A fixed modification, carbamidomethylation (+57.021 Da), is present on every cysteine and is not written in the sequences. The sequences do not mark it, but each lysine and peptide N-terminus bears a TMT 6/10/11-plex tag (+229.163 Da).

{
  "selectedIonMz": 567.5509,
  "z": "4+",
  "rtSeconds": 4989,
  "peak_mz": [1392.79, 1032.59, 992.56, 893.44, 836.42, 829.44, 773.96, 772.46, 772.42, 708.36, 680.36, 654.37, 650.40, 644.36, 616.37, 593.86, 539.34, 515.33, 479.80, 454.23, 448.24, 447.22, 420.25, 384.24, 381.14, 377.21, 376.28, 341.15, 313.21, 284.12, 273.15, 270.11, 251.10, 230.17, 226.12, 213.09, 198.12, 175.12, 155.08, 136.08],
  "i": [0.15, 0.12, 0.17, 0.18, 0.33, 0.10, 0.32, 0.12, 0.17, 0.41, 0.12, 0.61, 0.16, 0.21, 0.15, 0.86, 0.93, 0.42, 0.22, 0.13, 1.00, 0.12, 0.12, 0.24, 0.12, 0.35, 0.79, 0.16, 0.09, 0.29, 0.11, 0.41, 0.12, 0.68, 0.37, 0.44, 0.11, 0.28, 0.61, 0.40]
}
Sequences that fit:
1. M[Oxidation]APYQGPDAVPGALDYK [very high, 99%]
Monoisotopic mass: 2266.1710 Da
Mass error: +1.6 ppm
Explained intensity: 73%
Protein: Alpha-actinin-4 (ACTN4, O43707)
Position in protein: 883-899
Taxon: Homo sapiens
Ion assignments: b2 at 448.24, y2 at 539.34, y1 at 376.28, intact tag at 230.17, GP internal at 155.08, y3 at 654.37, PD internal at 213.09, GPD internal at 270.11, b4 at 708.36, imm Y at 136.08, PGA internal at 226.12, b1 at 377.21, b5 at 836.42, PDA internal at 284.12, b2-CH4SO at 384.24, b4-CH4SO at 644.36, b6 at 893.44, b5-CH4SO at 772.42, y7 at 992.56, GPDA internal at 341.15, PGALD internal at 454.23, a2 at 420.25, a4 at 680.36, b6-CH4SO at 829.44

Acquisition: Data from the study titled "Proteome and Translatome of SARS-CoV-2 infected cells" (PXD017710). The biological source of the sample is Homo sapiens. Sample details: run type: fraction series; material: cells; fraction: 4. The proteins underwent trypsin digestion. Measured on Q Exactive HF (HCD).